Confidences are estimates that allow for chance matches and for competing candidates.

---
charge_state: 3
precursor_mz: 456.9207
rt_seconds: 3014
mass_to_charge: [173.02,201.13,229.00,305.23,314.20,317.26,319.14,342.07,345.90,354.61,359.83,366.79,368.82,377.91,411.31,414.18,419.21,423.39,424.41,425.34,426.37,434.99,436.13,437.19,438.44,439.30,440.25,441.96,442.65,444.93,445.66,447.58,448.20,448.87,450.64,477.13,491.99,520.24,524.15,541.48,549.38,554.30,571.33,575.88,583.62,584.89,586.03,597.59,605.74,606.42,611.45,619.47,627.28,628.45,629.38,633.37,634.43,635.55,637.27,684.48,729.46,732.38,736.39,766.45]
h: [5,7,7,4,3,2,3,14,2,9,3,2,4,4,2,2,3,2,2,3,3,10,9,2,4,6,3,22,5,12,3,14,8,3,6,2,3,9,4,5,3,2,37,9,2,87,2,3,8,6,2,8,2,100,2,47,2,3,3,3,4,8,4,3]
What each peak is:
y3 +GTK 305.23
y4 +N 419.21
y5 +T 520.24
y6 +I 633.37
y7 +V 732.38
y11(2+) 584.89
y12(2+) +S 628.45
b2 +LS 201.13
b6 637.27
b7 +V 736.39
y11-H2O(2+) 575.88
y6 13C 634.43
Leading candidate: LSADHLVITNGTK, probability 99%
PTMs: none | Formula: C59H101N17O20 | Mass error: -0.4 ppm | Cleavages seen: 7 of 12 | Protein: Phenylalanine--tRNA ligase beta subunit (pheT, P17922) | Residues: 306-318 | Taxon: Bacillus subtilis | Precursor neutral mass: 1367.740 Da

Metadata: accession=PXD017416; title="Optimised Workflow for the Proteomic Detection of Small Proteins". In terms of species, the sample is from Bacillus subtilis subsp. subtilis str. 168. Experimental condition: strain: 168 trp+; material: cells; extract: Lys-C digest; method: LTQ Orbitrap Elite, CID. The peptide ions were fragmented by CID. MS2 resolution: low (0.5 m/z tolerance).